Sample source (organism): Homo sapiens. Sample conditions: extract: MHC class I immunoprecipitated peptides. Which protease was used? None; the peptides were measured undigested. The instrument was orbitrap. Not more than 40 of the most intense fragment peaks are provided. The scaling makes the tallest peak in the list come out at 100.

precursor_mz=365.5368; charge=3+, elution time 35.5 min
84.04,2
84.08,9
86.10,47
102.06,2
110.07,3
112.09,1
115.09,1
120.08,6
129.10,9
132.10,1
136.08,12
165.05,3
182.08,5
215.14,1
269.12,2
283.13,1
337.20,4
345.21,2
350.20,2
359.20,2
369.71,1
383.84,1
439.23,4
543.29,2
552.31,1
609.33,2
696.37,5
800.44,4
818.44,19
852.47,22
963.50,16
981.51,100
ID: LERSGIRTY (prob. 0.99)
Mods: none | Chemical formula: C47H79N15O15 | Error: +0.5 ppm | Intensity explained: 76% | Protein match: E3 ubiquitin-protein ligase RNF6 (RNF6, Q9Y252) | Protein's organism: Homo sapiens | Neutral mass: 1093.589 Da
Explained peaks:
- imm E-H2O, 84.04
- imm L/I, 86.10
- imm E, 102.06
- imm R-NH3, 112.09
- imm Y, 136.08
- y1, 182.08
- a2, 215.14
- y2, 283.13
- y3, 439.23
- b5, 543.29
- y4, 552.31
- y5, 609.33
- y6, 696.37
- y7, 852.47
- y8-H2O, 963.50
- y8, 981.51